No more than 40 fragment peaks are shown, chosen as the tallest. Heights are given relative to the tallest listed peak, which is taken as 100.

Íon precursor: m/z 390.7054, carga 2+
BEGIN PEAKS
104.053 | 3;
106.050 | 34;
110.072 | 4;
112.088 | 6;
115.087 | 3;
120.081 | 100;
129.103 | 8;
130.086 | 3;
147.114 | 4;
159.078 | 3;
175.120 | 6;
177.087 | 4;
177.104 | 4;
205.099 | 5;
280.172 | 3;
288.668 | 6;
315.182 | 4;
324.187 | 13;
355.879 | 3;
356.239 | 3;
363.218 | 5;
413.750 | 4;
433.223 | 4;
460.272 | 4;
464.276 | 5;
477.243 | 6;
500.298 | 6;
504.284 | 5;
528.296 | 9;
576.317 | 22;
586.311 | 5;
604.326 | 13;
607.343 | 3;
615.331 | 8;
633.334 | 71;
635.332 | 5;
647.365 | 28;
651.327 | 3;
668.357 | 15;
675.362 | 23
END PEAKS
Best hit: FGVRGSAS [99%]
Calculated monoisotopic mass: 779.3926 Da
Mass error: +4.7 ppm
Share of listed intensity explained: 72%
Backbone bonds with an ion: 6 of 7
Source protein: Molybdopterin-guanine dinucleotide biosynthesis protein MobB (DEACI_0232, A0A8S0X706)
Position in protein: 171-178
Observed mass: 779.396 Da
Residues the ladder does not order: G5-S6
Peak assignments:
106.050,y1
112.088,imm. R-NH3
120.081,imm. F
159.078,y2-H2O
177.087,y2
177.104,a2
205.099,b2
460.272,b4
477.243,y5
576.317,y6
586.311,b6-H2O
604.326,b6
615.331,y7-H2O
633.334,y7
647.365,a7
675.362,b7

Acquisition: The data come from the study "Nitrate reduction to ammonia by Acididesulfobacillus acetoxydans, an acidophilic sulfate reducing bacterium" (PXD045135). The sample was sourced from Acididesulfobacillus acetoxydans. Experimental condition: strain: DSM 29876; material: cells; medium: anoxic basal medium with glycerol and yeast extract; time: mid-exponential phase; treatment: sulfate as electron acceptor (20 mM sulfate). The proteins were cleaved with trypsin. Note that the data were acquired on Orbitrap Exploris 480 with HCD fragmentation.